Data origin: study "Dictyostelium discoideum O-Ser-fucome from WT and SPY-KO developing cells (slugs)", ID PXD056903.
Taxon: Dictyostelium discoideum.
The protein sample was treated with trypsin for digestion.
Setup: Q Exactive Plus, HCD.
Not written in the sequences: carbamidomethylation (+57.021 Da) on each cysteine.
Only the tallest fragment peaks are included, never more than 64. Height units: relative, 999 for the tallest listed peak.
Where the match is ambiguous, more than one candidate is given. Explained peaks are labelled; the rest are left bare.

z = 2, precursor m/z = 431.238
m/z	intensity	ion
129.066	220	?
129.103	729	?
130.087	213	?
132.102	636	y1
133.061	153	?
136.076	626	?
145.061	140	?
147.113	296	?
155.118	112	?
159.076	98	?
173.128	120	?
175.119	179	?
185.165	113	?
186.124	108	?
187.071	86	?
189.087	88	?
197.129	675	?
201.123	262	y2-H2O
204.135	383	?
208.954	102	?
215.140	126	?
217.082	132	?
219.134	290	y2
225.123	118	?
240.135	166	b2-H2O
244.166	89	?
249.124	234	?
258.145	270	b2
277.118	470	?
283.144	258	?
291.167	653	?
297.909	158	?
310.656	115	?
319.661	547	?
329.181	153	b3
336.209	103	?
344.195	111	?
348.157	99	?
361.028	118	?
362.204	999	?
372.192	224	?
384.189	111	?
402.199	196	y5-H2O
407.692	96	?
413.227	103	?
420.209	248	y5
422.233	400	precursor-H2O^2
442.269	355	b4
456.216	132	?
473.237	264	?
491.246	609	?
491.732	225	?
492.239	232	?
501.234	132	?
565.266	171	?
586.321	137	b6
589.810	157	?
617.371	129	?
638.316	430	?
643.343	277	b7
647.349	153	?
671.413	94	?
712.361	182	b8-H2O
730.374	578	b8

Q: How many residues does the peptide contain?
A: 9 residues.

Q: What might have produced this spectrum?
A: KEAIGSGSL - 99%

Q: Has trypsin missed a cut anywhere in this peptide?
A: The peptide has 1, after K1.